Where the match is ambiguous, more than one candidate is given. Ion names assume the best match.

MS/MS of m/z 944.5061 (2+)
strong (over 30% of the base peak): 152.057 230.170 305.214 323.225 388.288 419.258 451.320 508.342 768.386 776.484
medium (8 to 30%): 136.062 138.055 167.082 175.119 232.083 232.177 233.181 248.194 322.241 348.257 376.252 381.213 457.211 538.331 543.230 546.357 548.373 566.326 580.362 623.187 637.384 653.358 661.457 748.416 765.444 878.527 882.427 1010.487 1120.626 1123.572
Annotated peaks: y1 +K[+304.2071] (451.320), y2 +G (508.342), y3 +E (637.384), y4 +Q (765.444), y5 +L (878.527), y7 +NQ (1120.626), b1 +[+304.2071]-N (419.258), b2 +F (566.326), b3 +S (653.358), b4 +D (768.386), b5 +N (882.427), b6 +Q (1010.487), b7 +L (1123.572), y4-NH3 (748.416), a2 (538.331), cleaved tag (305.214)
Best hit: [+304.2071]-NFSDNQLQEGK[+304.2071]
ID confidence: 99%
Modified residues: a TMTpro tag on the N-terminus and a TMTpro tag on K11 | Precursor mass error: -0.4 ppm | Explained intensity: 47% | Cleavages seen: 10 of 10 | From protein: Transgelin-2 (Tagln2, Q9WVA4) | Protein positions: 161-171 | Taxon: Mus musculus | Order taken from the database: none

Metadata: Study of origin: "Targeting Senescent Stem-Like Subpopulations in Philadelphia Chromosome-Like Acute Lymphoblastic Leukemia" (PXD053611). Sample: Mus musculus. Conditions of this sample: run type: fraction series; material: leukemia cells from xenograft; health: CRLF2-rearranged Ph-like B-cell acute lymphoblastic leukemia; treatment: ruxolitinib in vivo; extract: TiO2 phosphopeptide enrichment; mixed channels: ruxolitinib 0, 3, 7, 28, 56 days in two xenograft models; fraction: 17. Protease for the digest: trypsin. How were the spectra acquired? On Q Exactive HF, using HCD.